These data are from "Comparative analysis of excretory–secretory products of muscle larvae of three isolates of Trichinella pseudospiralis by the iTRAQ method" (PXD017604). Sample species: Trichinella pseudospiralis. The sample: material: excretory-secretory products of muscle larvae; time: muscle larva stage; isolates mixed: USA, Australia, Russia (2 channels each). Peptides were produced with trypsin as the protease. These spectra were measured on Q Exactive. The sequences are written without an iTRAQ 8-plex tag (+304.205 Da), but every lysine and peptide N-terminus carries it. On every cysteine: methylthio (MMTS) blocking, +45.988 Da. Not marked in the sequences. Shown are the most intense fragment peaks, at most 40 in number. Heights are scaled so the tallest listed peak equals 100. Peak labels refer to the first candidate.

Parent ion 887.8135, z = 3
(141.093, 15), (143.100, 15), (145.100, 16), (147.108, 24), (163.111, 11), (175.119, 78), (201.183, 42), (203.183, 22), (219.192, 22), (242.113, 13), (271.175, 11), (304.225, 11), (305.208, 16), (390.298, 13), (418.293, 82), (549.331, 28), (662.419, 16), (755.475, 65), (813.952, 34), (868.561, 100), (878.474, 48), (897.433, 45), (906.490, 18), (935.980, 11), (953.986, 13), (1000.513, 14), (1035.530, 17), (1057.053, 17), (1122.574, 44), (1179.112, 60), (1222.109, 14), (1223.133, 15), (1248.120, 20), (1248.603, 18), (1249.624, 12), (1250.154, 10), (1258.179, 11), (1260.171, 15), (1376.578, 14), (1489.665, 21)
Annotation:
ion	m/z
y(1)	175.119
int PGS	242.113
y(2)-17	271.175
a(1)	390.298
b(1)	418.293
b(2)	549.331
b(3)	662.419
y(7)	755.475
y(14)^2	813.952
y(8)	868.561
y(15)^2	878.474
b(12)^2	897.433
b(5)	906.490
y(16)^2	935.980
b(13)^2	953.986
y(17)^2	1000.513
b(6)	1035.530
y(18)^2	1057.053
y(19)^2	1122.574
b(18)-17^2	1179.112
Likeliest peptide: LMIEDELRENMDIPGSILIR, 90%
Modifications: only the fixed ones; Calculated mass: 2660.4184 Da; Explained intensity: 68%; Bond coverage: 9 of 19; Neutral mass: 2660.419 Da; Stretches of unproven order: L7-D12, P14-I19